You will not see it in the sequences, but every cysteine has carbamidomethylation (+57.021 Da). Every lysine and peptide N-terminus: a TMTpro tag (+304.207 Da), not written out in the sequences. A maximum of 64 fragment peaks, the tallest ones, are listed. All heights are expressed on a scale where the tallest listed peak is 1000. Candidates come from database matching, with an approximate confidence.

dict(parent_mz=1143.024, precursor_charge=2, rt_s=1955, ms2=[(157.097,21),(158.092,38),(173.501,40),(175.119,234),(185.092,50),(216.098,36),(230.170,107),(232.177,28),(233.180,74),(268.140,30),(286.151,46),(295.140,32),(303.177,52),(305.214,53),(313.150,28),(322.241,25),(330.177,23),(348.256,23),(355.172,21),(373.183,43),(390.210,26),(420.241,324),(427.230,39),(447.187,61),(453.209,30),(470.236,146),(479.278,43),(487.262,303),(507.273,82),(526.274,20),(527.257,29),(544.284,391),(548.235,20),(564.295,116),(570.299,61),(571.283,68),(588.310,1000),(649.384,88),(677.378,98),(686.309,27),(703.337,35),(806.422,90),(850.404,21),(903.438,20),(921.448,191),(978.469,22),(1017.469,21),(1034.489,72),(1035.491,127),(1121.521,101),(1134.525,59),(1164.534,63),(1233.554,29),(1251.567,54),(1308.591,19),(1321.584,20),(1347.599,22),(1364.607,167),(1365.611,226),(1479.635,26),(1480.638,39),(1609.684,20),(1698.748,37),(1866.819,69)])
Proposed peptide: DSGLEDGGESPSFDTPSQR - 0.99
Modifications: only the fixed ones
Matched intensity: 80%
Backbone bonds with an ion: 17 of 18
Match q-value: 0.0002
From protein: Sodium-driven chloride bicarbonate exchanger (Slc4a10, Q80ZA5)
Location: 80-98
Measured neutral mass: 2284.033 Da
Order not shown by the fragments: P11-S12
Matched peaks:
- 588.310: y5
- 420.241: b1
- 487.262: y4
- 175.119: y1
- 1365.611: y13 M+1
- 921.448: b6
- 1364.607: y13
- 470.236: y4-17
- 1035.491: b8
- 564.295: b3
- 1121.521: y10
- 677.378: b4
- 806.422: b5
- 649.384: a4
- 507.273: b2
- 1034.489: y9
- 571.283: y5-17
- 1164.534: b9
- 447.187: internal PSFD
- 570.299: y5-18
- 1134.525: prec-17^2
- 1251.567: b10
- 305.214: whole tag
- 303.177: y2
- 185.092: internal SP
- 286.151: y2-17
- 373.183: y3-17
- 479.278: a2
- 1480.638: y14 M+1
- 158.092: y1-17
- 216.098: internal SQ
- 703.337: y6
- 295.140: internal PSQ-18
- 1233.554: b10-18
- 313.150: internal PSQ
- 686.309: y6-17
- 1479.635: y14
- 390.210: y3
- 978.469: b7
- 850.404: y7
- 157.097: internal SP-28
- 903.438: b6-18
- 548.235: internal PSFDT

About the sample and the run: The sample was sourced from Rattus norvegicus. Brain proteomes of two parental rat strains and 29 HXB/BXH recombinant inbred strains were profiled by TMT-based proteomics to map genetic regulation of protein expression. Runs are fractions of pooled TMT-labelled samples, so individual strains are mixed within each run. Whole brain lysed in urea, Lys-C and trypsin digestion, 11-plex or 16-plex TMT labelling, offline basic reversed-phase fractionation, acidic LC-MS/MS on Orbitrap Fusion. Proteolysis: trypsin. Spectra were recorded on Orbitrap Fusion using HCD fragmentation.